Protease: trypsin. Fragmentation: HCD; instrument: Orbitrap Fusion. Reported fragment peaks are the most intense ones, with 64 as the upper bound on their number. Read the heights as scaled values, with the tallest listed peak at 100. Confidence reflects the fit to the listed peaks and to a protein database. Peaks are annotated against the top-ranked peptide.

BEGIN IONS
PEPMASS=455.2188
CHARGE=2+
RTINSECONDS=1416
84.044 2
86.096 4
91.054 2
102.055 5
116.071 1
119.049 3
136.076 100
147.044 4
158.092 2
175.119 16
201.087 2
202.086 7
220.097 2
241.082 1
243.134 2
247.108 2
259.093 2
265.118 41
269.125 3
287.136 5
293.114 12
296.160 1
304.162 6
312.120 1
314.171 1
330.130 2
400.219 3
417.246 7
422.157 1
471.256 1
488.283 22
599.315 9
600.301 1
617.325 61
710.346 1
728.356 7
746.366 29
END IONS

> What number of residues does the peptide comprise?
It contains 7 residues.

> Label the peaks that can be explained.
[(175.12, "y1+ +R"), (304.16, "y2+ +E"), (417.25, "y3+ +L"), (488.28, "y4+ +A"), (617.33, "y5+ +E"), (746.37, "y6+ +E"), (293.11, "b2+ +YE"), (422.16, "b3+ +E"), (158.09, "y1-NH3+"), (287.14, "y2-NH3+"), (400.22, "y3-NH3+"), (471.26, "y4-NH3+"), (599.32, "y5-H2O+"), (600.30, "y5-NH3+"), (728.36, "y6-H2O+"), (265.12, "a2+"), (201.09, "internal-EA"), (241.08, "internal-EE-H2O"), (243.13, "internal-LE"), (259.09, "internal-EE"), (296.16, "internal-EAL-H2O"), (312.12, "internal-EEA-H2O"), (314.17, "internal-EAL"), (330.13, "internal-EEA"), (84.04, "imm E-H2O"), (86.10, "imm L/I"), (102.06, "imm E"), (136.08, "imm Y")]

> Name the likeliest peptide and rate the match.
YEEALER
Estimated probability: 99%